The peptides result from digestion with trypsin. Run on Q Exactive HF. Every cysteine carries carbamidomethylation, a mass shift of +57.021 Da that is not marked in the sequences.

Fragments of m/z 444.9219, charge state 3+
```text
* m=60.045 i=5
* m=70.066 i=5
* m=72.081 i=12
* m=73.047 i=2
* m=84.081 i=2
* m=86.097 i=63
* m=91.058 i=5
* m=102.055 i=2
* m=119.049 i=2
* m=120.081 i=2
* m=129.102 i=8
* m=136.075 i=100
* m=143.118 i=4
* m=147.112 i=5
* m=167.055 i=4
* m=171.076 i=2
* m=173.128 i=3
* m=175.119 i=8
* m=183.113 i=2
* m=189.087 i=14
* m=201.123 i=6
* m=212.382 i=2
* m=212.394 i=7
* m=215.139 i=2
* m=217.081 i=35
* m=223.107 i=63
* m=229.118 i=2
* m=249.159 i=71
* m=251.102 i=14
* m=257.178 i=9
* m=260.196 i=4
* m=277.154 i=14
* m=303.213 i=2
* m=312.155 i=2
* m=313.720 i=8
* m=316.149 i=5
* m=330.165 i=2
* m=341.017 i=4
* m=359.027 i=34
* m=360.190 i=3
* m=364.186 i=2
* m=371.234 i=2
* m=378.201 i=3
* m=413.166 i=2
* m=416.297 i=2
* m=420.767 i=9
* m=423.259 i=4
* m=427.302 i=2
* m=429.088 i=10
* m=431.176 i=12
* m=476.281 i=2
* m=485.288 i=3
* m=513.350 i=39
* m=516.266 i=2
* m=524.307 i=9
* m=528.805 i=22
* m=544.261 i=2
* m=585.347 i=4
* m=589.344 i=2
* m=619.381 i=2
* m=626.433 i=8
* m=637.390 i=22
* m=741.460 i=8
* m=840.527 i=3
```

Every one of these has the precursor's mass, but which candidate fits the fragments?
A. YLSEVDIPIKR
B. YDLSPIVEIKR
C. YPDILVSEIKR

Answer: A (YLSEVDIPIKR).

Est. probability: 99%
Labelled peaks:
| m/z | ion |
|---|---|
| 175.12 | y1 |
| 303.21 | y2 |
| 416.30 | y3 |
| 513.35 | y4 |
| 257.18 | y4(2+) |
| 626.43 | y5 |
| 313.72 | y5(2+) |
| 741.46 | y6 |
| 371.23 | y6(2+) |
| 840.53 | y7 |
| 420.77 | y7(2+) |
| 485.29 | y8(2+) |
| 528.81 | y9(2+) |
| 585.35 | y10(2+) |
| 277.15 | b2 |
| 364.19 | b3 |
| 476.28 | y8-H2O(2+) |
| 249.16 | a2 |
| 173.13 | internal-LS-CO |
| 183.11 | internal-LS-H2O |
| 189.09 | internal-SE-CO |
| 201.12 | internal-LS |
| 217.08 | internal-SE |
| 229.12 | internal-EV |
| 312.16 | internal-LSE-H2O |
| 316.15 | internal-SEV |
| 330.17 | internal-LSE |
| 431.18 | internal-SEVD |
| 60.05 | immonium S |
| 70.07 | immonium P |
| 72.08 | immonium V |
| 84.08 | immonium K-NH3 |
| 86.10 | immonium L/I |
| 102.06 | immonium E |
| 136.08 | immonium Y |